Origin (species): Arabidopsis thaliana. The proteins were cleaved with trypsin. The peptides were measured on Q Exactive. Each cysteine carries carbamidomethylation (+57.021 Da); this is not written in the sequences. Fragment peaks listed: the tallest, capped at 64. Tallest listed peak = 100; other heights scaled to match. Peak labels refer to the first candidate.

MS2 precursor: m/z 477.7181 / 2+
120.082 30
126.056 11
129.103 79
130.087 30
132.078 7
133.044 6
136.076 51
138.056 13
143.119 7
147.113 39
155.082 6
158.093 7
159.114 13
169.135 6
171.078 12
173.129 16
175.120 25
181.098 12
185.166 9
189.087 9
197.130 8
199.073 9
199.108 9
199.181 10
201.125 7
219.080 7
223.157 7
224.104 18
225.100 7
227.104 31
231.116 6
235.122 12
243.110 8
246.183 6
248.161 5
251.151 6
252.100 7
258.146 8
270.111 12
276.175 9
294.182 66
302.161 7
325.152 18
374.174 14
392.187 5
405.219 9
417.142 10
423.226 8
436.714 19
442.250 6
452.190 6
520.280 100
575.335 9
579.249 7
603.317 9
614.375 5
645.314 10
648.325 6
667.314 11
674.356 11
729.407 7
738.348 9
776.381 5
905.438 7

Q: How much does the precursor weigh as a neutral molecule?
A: It is 953.422 Da, since (m/z − 1.00728) × 2 gives that value.

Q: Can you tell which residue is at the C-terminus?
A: Residue: lysine (K).

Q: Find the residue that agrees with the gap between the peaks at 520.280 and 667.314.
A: The gap equals 147.034 and corresponds to methionine (M) with oxidation, which has a residue mass of 147.035.

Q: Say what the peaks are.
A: 147.113 [y1] | 294.182 [y2] | 423.226 [y3] | 520.280 [y4] | 667.314 [y5] | 738.348 [y6] | 129.103 [y1-18] | 130.087 [y1-17] | 405.219 [y3-18] | 603.317 [y5-64] | 325.152 [y5-18^2+] | 674.356 [y6-64] | 199.073 [b2-18] | 270.111 [b3-18] | 417.142 [b4-18] | 189.087 [a2] | 374.174 [internal PEF] | 120.082 [imm F]

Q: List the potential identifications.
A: ESAM(+15.99)PEFK - very high, 99%

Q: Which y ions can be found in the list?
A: y1, y2, y3, y4, y5 and y6.

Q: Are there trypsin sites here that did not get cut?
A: There are none.

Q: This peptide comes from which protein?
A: F1K23.12 (Q9SHQ0), residues 430 to 437 (shared; other genes: 2).